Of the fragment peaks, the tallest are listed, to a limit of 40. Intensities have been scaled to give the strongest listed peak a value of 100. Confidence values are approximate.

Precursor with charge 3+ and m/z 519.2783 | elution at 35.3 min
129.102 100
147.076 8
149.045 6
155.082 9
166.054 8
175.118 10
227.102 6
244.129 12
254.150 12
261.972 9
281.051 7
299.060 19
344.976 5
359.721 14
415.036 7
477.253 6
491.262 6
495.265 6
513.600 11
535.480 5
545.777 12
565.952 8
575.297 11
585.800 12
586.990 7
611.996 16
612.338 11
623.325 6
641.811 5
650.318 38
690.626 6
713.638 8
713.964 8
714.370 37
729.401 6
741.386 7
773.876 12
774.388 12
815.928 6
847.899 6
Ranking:
* KKEFTLEFSRDR [0.90]
PTMs: none | Formula: C69H110N20O21 | Calculated monoisotopic mass: 1554.8154 Da | Measured neutral mass: 1554.813 Da | Residues whose order the peaks leave open: F4-D11
Peak identities:
129.102	b2²⁺
175.118	y1
513.600	p-NH3³⁺
585.800	y9²⁺
641.811	y10-NH3²⁺
650.318	y10²⁺
714.370	y11²⁺

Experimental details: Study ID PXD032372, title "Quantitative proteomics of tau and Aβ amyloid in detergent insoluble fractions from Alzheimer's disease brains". The sample was obtained from Homo sapiens. Sample details: material: frontal cortex; clinical group: Alzheimer's disease. The peptides result from digestion with Lys-N. MS instrument: Orbitrap Eclipse | fragmentation: HCD.